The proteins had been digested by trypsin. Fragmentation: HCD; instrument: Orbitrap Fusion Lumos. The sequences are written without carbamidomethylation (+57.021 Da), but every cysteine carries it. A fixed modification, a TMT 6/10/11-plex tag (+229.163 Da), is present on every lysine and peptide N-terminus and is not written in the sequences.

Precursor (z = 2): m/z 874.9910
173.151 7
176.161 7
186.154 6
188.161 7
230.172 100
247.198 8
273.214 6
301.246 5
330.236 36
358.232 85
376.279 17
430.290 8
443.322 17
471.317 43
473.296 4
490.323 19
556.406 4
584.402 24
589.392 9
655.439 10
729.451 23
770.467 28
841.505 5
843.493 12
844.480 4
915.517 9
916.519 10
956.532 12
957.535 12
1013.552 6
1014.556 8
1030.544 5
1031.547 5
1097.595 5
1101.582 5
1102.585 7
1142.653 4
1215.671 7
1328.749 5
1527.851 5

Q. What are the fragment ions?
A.
y1 +K	376.279
y2 +N	490.323
y3 +V	589.392
b1 +Q	358.232
b2 +I	471.317
b3 +L	584.402
b4 +A	655.439
b5 +D	770.467
b6 +A	841.505
b7 +D	956.532
b8 +G	1013.552
y2-17	473.296
y5-64	729.451
y6-64	844.480
y7-64	915.517
y8-64	1030.544
y9-64	1101.582
a1	330.236
a2	443.322
a3	556.406
whole tag	230.172
y7-64 13C	916.519
b7 13C	957.535
y8-64 13C	1031.547
y9-64 13C	1102.585

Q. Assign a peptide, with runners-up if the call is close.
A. QILADADGM(+15.99)VNK
How sure: near certain, 99%

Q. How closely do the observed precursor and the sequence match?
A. m/z (calc) = 874.9845; error = +7.4 ppm.